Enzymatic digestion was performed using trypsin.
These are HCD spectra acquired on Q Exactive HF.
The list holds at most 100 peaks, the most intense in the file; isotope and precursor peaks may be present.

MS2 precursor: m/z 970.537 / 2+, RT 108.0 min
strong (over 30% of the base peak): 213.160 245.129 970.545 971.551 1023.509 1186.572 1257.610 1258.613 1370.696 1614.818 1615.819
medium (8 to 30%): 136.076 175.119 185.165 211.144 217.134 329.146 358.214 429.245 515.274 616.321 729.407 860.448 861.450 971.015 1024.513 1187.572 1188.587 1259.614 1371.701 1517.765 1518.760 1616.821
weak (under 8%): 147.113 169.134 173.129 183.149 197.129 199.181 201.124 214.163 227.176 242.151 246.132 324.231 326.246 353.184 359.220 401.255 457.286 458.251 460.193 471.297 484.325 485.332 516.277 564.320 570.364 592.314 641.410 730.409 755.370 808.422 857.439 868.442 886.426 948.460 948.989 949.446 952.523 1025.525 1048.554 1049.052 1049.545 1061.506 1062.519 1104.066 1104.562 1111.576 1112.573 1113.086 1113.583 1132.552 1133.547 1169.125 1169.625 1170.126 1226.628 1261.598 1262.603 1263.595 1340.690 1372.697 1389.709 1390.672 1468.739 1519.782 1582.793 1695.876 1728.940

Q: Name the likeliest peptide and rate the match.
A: VLLPFIAYYMITGPWR
P(correct): 99%

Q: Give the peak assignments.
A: 175.119 -> y1+, 458.251 -> y3+, 515.274 -> y4+, 616.321 -> y5+, 729.407 -> y6+, 860.448 -> y7+, 1023.509 -> y8+, 1186.572 -> y9+, 1257.610 -> y10+, 1370.696 -> y11+, 1517.765 -> y12+, 1614.818 -> y13+, 213.160 -> b2+, 326.246 -> b3+, 570.364 -> b5+, 185.165 -> a2+, 183.149 -> int(LP-CO), 199.181 -> int(LL-CO), 211.144 -> int(LP), 217.134 -> int(PF-CO), 227.176 -> int(LL), 245.129 -> int(PF), 324.231 -> int(LLP), 358.214 -> int(LPF), 471.297 -> int(LLPF), 592.314 -> int(PFIAY), 136.076 -> imm Y, 214.163 -> b2+ 13C, 246.132 -> int(PF) 13C, 359.220 -> int(LPF) 13C, 516.277 -> y4+ 13C, 730.409 -> y6+ 13C, 861.450 -> y7+ 13C, 1024.513 -> y8+ 13C, 1187.572 -> y9+ 13C, 1258.613 -> y10+ 13C, 1259.614 -> y10+ 13C2, 1371.701 -> y11+ 13C, 1372.697 -> y11+ 13C2, 1518.760 -> y12+ 13C, 1615.819 -> y13+ 13C, 1616.821 -> y13+ 13C2

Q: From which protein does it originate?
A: General transcription factor 3C polypeptide 5 (GTF3C5, Q9Y5Q8), residues 282 to 297.

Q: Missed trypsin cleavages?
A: It has none.

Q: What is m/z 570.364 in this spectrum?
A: The peak at m/z 570.364 comes from b5+, that is, the first 5 residues (VLLPF), charge 1+.

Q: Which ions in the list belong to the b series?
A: b2, b3 and b5.